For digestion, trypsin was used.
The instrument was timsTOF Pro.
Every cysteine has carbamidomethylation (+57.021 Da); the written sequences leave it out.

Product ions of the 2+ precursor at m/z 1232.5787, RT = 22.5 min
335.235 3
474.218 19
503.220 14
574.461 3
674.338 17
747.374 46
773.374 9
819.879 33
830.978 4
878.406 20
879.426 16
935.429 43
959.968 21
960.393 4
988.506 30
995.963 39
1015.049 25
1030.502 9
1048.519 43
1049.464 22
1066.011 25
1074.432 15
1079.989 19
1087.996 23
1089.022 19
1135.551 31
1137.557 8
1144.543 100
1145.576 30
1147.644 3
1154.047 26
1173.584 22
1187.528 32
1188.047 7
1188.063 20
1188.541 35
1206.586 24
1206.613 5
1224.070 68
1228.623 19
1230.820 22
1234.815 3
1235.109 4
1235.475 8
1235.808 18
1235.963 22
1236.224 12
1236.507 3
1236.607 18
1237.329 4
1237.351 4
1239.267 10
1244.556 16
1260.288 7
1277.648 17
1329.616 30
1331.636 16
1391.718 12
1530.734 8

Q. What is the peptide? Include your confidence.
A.
1) ASGENSREENIAASLGSLDSDAISA (99%)

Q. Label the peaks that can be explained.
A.
- 773.374: y8-H2O
- 878.406: y9
- 935.429: y10
- 959.968: y19 2+
- 960.393: b9
- 1030.502: y11-H2O
- 1048.519: y11
- 1074.432: b10
- 1087.996: b22 2+
- 1135.551: y12
- 1144.543: b23 2+
- 1187.528: b11
- 1188.047: b24 2+
- 1188.541: y24-NH3 2+
- 1206.586: y13
- 1224.070: parent-NH3 2+
- 1329.616: b13

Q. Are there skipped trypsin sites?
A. Yes: after R7 (1 in all).

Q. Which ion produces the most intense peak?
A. Peak m/z 1144.543 -> b23 2+: the first 23 residues (ASGENSREENIAASLGSLDSDAI), charge 2+.